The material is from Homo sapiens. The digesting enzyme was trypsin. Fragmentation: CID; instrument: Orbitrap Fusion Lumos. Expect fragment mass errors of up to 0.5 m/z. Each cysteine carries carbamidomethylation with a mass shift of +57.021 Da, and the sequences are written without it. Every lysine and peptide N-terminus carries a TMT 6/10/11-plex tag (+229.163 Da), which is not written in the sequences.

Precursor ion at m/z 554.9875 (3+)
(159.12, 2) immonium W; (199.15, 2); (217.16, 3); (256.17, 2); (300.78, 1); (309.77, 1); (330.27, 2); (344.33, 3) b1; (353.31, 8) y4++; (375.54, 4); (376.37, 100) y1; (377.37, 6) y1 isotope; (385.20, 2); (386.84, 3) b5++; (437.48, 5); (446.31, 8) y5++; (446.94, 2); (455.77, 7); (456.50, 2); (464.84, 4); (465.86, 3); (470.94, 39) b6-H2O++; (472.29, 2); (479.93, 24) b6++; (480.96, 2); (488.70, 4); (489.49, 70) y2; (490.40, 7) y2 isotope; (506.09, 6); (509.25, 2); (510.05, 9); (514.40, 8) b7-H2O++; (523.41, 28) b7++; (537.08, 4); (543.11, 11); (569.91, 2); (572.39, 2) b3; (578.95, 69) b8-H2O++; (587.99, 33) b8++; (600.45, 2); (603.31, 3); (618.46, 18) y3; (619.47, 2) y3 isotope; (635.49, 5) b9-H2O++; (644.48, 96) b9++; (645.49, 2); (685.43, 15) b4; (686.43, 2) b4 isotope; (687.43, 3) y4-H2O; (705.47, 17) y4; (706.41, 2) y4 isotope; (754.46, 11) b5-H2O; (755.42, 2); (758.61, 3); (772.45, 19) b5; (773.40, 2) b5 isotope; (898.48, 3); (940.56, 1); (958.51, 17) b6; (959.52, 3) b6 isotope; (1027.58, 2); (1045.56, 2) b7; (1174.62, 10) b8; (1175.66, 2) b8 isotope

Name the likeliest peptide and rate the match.
NLDLSWSELK (99%)

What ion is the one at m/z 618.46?
The peak at m/z 618.46 comes from y3, that is, the last 3 residues (ELK), charge 1+.

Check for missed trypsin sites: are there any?
Zero missed sites.

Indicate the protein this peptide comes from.
Nuclear pore complex protein Nup160 (NUP160, Q12769), residues 486 to 495.